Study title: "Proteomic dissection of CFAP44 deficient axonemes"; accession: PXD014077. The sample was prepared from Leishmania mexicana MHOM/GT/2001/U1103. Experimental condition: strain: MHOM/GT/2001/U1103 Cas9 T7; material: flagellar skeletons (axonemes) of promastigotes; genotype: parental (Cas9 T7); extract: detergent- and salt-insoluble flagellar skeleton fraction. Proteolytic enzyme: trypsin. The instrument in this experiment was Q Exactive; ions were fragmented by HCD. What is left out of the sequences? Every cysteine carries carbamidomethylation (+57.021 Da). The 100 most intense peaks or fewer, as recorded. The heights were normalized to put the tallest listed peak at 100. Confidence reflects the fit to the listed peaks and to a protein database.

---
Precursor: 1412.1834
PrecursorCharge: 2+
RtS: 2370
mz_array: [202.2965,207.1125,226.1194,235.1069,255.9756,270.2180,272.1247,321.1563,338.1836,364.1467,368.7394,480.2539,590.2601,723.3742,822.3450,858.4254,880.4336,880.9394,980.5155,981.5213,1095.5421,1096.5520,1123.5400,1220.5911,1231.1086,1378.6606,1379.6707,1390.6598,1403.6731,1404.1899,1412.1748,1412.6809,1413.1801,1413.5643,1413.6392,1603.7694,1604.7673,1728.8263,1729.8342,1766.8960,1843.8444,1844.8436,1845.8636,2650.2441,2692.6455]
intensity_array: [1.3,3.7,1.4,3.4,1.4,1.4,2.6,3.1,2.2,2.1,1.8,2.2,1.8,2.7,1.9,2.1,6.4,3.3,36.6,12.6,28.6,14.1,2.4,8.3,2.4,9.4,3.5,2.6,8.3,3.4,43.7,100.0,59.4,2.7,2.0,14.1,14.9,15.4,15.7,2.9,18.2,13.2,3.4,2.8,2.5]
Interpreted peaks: 338.1836 y2; 480.2539 y4; 723.3742 y7; 980.5155 y10; 1095.5421 y11; 1378.6606 y14; 1603.7694 y16; 880.4336 y17(2+); 235.1069 b2; 364.1467 b3; 1220.5911 b12; 1728.8263 b17; 1843.8444 b18; 321.1563 y2-NH3; 207.1125 a2; 1403.6731 parent-NH3(2+); 1412.1748 parent(2+); 226.1194 internal-PQ; 272.1247 internal-AEA; 880.9394 y17(2+) 13C; 981.5213 y10 13C; 1096.5520 y11 13C; 1379.6707 y14 13C; 1412.6809 parent(2+) 13C; 1413.1801 parent(2+) 13C2; 1604.7673 y16 13C; 1729.8342 b17 13C; 1844.8436 b18 13C
Likeliest peptide: YAEAATGSAIERPQPADDASVAATAAYR
ID confidence: 0.90
Mods: none
Chemical formula: C120H187N35O44
Calculated mass: 2822.3471 Da
Mass error: +1.8 ppm
Bond coverage: 10 of 27
Protein match: Uncharacterized protein (LMXM_24_0160, E9AWK5)
Protein positions: 142-169
Protein's organism: Leishmania mexicana
Measured neutral mass: 2822.352 Da